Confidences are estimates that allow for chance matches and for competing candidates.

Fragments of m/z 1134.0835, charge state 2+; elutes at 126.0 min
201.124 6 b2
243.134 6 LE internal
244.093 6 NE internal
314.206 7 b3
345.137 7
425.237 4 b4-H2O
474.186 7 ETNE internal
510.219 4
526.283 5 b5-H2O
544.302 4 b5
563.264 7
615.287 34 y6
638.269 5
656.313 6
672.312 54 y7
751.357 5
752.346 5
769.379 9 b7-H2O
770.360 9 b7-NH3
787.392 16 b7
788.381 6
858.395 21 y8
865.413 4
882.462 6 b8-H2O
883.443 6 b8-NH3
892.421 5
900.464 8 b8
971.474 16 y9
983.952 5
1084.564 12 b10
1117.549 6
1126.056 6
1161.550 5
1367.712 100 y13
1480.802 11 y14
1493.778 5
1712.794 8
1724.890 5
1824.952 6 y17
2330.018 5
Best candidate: SLLETNEIPSVILWGPPGC[Carbamidomethyl]GK [99%]
Modified residues: carbamidomethylation on C19 | Formula: C102H163N25O31S | Calculated monoisotopic mass: 2266.1668 Da | Precursor mass error: -6.3 ppm | Share of listed intensity explained: 78% | Cleavages seen: 11 of 20 | Observed mass: 2266.152 Da | Residues the ladder does not order: S1-L2, N6-E7, P9-S10, V11-I12, P16-K21

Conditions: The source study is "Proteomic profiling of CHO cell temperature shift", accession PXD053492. The sample was prepared from Cricetulus griseus. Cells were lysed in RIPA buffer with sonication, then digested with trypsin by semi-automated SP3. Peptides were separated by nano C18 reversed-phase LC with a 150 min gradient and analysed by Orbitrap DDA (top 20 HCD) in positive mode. Experimental condition: strain: CHO-K1 (monoclonal antibody producing); material: cells; medium: SFM-II; treatment: 37 °C (no shift). Cleaved with trypsin. Instrument used: Orbitrap Eclipse. Fragmentation used: HCD.